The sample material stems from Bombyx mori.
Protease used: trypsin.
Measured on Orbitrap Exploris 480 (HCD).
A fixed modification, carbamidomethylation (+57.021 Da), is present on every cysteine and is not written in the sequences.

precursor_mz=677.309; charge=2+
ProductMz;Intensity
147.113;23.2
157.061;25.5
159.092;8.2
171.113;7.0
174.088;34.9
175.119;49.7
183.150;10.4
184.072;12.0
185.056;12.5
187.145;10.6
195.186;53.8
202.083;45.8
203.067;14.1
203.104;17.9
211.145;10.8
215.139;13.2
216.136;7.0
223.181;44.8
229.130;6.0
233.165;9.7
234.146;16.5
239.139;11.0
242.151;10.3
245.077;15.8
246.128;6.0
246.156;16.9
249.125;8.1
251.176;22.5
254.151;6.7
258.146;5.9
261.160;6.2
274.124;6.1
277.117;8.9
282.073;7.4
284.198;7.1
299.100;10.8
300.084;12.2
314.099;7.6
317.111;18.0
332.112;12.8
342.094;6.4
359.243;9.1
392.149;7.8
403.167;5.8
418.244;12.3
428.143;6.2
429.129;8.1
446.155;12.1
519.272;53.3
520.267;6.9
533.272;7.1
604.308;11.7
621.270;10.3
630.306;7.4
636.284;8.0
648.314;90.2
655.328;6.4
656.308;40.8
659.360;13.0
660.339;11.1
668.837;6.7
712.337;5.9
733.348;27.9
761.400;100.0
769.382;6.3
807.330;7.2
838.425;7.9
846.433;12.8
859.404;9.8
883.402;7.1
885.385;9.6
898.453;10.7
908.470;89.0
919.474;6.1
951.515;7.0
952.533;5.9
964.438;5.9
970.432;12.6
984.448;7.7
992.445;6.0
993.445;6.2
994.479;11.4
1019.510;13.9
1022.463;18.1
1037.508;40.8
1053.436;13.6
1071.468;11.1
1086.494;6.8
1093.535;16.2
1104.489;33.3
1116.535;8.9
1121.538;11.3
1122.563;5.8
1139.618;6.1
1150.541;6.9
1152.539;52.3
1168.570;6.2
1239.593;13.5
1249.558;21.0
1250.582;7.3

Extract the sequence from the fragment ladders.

Precursor m/z = 677.309, charge = 2+, neutral mass = 1352.603 Da.

y ions read from the C-terminal end; the starting point is water plus a proton (19.018):
y1 175.119: +156.101 = R
y2 246.156: +71.037 = A
y3 359.243: +113.087 = L/I
y4 519.272: +160.029 = C(+57.02)
y5 648.314: +129.042 = E
y6 761.400: +113.086 = L/I
y7 908.470: +147.070 = F
y8 1037.508: +129.038 = E
y9 1152.539: +115.031 = D
Spacing between the final y ion and MH+: 201.07 = a gap, perhaps N + S

b series read N-terminus first; origin at a proton (1.007):
b2 202.083: +201.076 = a gap, perhaps N + S
b3 317.111: +115.028 = D
b4 446.155: +129.044 = E

Together the steps give [gap 201.076]DEFLECLAR, with each open stretch written as its mass. Mass does not tell L from I, so L stands for either.

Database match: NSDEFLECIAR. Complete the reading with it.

NS accounts for the 201.076 gap (calc. 201.075).
Calculated mass 1352.603 Da; observed 1352.603 Da.

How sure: confident
Peak assignments: y1 at 175.119, y2 at 246.156, y3 at 359.243, y4 at 519.272, y5 at 648.314, y6 at 761.400, y7 at 908.470, y8 at 1037.508, y9 at 1152.539, b2 at 202.083, b3 at 317.111, b4 at 446.155, y2-NH3 at 229.130, y5-H2O at 630.306, y8-H2O at 1019.510, b2-H2O at 184.072, b2-NH3 at 185.056, b3-H2O at 299.100, b3-NH3 at 300.084, b4-H2O at 428.143, b4-NH3 at 429.129, a2 at 174.088, internal SD at 203.067, internal FL-CO at 233.165, internal DE at 245.077, internal CI-CO at 246.128, internal EF-CO at 249.125, internal FL at 261.160, internal CI at 274.124, internal EF at 277.117, internal SDE-H2O at 314.099, internal SDE at 332.112, internal DEF at 392.149, internal LEC at 403.167